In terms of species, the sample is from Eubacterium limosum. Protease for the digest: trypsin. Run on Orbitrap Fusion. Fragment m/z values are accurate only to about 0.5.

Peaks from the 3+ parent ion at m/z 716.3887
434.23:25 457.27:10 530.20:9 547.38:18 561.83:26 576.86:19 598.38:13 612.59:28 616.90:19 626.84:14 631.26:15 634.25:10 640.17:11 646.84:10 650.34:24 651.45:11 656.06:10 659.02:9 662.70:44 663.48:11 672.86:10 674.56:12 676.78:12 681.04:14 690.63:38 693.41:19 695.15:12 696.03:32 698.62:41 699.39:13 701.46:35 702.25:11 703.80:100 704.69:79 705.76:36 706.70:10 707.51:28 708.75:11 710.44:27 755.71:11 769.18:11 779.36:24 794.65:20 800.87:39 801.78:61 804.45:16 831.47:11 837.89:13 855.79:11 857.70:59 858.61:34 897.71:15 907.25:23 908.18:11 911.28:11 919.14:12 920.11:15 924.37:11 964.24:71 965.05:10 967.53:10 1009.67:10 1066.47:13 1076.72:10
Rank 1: GYNVIYITAAHLIQDIQSK, almost certain
Modifications: none | Elemental formula: C98H155N25O29 | Precursor error: +0.9 ppm | Explained intensity: 29% | Protein: AAA+ ATPase domain-containing protein (B2M23_03930, A0AAC9QSE5)
Ion assignments: 831.47 y7; 576.86 y10^2 +AHL; 612.59 y11^2 +A; 662.70 y12^2 +T; 800.87 y14^2 +YI; 857.70 y15^2 +I; 907.25 y16^2 +V; 964.24 y17^2 +N; 434.23 b4; 547.38 b5 +I; 924.37 b8 +YIT; 1066.47 b10 +AA; 659.02 b12^2 +HL; 779.36 b14^2 +IQ; 457.27 y4-H2O